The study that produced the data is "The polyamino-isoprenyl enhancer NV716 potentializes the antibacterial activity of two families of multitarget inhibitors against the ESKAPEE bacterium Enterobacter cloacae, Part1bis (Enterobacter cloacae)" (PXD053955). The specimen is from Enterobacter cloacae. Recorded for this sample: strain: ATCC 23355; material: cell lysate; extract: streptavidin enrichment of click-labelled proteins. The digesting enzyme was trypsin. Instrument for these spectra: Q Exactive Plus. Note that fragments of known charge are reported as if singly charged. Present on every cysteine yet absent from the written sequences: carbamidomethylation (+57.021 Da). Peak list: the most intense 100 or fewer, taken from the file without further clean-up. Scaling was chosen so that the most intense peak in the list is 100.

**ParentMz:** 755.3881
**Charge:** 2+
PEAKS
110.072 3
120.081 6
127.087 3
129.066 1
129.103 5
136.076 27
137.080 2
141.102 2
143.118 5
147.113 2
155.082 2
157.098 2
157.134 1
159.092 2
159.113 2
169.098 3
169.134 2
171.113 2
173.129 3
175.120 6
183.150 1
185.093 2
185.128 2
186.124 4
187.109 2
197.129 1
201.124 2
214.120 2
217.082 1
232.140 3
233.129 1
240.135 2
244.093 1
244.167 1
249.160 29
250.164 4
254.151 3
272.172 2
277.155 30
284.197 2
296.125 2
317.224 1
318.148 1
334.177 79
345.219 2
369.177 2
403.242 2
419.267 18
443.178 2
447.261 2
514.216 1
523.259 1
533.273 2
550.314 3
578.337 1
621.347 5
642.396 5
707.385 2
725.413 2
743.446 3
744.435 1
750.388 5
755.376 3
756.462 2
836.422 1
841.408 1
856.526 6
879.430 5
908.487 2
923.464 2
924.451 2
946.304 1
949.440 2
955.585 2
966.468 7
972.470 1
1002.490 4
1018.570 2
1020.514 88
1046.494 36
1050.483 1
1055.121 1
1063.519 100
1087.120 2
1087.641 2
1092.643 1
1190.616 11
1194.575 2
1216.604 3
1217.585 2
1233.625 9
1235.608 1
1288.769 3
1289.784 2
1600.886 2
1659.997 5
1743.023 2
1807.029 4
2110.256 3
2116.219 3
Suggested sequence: YLGLPSEEAFK(carb)GR 0.90
Calculated monoisotopic mass: 1508.7623 Da | Precursor mass error: -0.5 ppm | Intensity explained: 62% | Bonds covered: 11 of 12 | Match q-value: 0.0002 | Measured neutral mass: 1508.762 Da
Marked peaks: 175.120 y1 | 232.140 y2 | 403.242 y3 | 550.314 y4 | 621.347 y5 | 750.388 y6 | 879.430 y7 | 966.468 y8 | 1063.519 y9 | 1233.625 y11 | 277.155 b2 | 334.177 b3 | 447.261 b4 | 949.440 y8-NH3 | 1046.494 y9-NH3 | 523.259 y9-H2O^2+ | 1216.604 y11-NH3 | 249.160 a2 | 419.267 a4 | 143.118 int. LG-CO | 157.098 int. PS-CO | 171.113 int. LG | 185.093 int. PS | 217.082 int. SE | 284.197 int. LGL | 443.178 int. PSEE | 514.216 int. PSEEA | 120.081 Imm-F | 136.076 Imm-Y | 137.080 Imm-Y 13C | 250.164 a2 13C